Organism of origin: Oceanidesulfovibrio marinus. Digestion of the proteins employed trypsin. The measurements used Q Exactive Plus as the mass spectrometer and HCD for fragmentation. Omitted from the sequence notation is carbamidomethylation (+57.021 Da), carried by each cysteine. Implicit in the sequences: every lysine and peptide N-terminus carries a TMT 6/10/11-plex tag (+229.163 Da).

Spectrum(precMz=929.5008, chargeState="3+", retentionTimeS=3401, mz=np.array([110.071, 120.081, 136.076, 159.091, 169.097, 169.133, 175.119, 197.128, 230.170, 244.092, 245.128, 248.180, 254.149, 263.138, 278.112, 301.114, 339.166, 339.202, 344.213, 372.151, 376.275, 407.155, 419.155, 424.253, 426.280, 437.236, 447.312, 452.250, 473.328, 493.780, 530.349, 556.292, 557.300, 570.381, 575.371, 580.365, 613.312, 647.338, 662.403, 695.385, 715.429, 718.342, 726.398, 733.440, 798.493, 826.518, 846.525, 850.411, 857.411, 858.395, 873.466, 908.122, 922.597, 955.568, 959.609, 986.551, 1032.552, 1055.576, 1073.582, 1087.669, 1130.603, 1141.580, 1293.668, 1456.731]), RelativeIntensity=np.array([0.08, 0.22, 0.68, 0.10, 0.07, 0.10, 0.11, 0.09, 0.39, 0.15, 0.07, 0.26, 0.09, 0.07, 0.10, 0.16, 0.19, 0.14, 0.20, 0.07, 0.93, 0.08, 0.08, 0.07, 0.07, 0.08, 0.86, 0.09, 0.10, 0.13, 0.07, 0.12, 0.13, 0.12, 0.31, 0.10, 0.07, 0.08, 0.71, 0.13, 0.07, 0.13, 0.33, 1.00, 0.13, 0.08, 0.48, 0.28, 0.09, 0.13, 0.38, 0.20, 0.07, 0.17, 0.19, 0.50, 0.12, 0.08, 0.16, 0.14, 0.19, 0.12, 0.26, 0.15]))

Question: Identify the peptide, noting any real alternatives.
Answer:
* NPDGLFISGYYNEGALIASQAK	99%

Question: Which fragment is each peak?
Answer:
  120.081 imm. F
  136.076 imm. Y
  230.170 whole tag
  244.092 int. NE
  278.112 int. YN
  301.114 int. NEG
  344.213 b1
  372.151 int. NEGA
  376.275 y1
  407.155 int. YNE
  447.312 y2
  556.292 b3
  575.371 y3
  613.312 b4
  662.403 y4
  715.429 y5-H2O
  726.398 b5
  733.440 y5
  846.525 y6
  873.466 b6
  959.609 y7
  986.551 b7
  1055.576 b8-H2O
  1073.582 b8
  1087.669 y9
  1130.603 b9
  1293.668 b10
  1456.731 b11

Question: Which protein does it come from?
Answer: Branched-chain amino acid ABC transporter substrate-binding protein (E8L03_05720, A0ABX6NFS6), residues 223 to 244; it is shared, with other genes numbering 1.

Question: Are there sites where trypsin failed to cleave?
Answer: Zero.

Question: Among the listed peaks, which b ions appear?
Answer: b1, b3, b4, b5, b6, b7, b8, b9, b10 and b11.

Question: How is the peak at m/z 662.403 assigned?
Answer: m/z 662.403: y4, the last 4 residues (SQAK), charge 1+.